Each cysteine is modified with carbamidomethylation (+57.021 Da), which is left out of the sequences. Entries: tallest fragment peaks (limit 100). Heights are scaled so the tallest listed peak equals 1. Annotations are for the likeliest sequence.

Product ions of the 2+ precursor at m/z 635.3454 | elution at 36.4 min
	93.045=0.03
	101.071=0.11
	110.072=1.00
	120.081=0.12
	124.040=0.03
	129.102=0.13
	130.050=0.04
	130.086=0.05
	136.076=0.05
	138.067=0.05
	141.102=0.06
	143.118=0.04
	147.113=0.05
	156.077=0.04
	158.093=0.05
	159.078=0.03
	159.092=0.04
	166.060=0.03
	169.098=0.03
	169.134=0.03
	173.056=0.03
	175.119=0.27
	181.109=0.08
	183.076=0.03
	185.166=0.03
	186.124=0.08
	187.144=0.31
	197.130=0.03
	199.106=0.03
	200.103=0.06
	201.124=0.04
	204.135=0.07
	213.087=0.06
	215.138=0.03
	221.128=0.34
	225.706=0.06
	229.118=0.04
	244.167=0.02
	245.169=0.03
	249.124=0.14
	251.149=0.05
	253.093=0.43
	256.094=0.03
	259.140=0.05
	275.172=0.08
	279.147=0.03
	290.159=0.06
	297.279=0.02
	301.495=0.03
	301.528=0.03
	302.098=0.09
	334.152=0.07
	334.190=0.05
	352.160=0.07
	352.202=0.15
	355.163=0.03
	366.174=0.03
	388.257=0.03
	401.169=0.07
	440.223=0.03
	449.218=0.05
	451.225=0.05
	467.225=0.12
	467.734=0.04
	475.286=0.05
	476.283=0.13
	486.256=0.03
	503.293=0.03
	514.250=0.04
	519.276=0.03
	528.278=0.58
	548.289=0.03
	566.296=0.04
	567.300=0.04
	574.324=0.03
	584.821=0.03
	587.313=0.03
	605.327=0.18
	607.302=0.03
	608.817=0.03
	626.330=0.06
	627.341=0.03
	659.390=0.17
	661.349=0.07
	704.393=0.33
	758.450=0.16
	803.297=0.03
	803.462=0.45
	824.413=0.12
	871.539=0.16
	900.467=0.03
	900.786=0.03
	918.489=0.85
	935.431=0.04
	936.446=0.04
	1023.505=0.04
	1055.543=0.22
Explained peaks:
H immonium	110.07
y8	918.49
y9(2+)	528.28
y7	803.46
internal HD	253.09
y6	704.39
a2	187.14
y1	175.12
y9	1055.54
y5	605.33
b3	352.20
y4	476.28
b4	467.23
internal HDV	352.16
y1-NH3	158.09
internal LH	251.15
y2-NH3	259.14
b3-H2O	334.19
b4-H2O	449.22
internal TV	201.12
b5	566.30
internal VE	229.12
b2	215.14
b2-H2O	197.13
y5-H2O	587.31
y10(2+)	584.82
b10(2+)	548.29
y9-H2O(2+)	519.28
Top candidate: TLHDVVETVTR, probability 99%
Modified residues: none
Theoretical neutral mass: 1268.6725 Da
Precursor mass error: +3.0 ppm
Share of listed intensity explained: 59%
Taxon: Streptomyces peucetius
Precursor neutral mass: 1268.676 Da
Order not fixed by the main ion series: T8-T10

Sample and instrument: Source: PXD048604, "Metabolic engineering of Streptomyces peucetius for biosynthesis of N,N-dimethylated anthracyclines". Taxon: Streptomyces peucetius subsp. caesius. Protein cleavage by trypsin. Spectra were acquired by HCD fragmentation; the instrument was Q Exactive HF.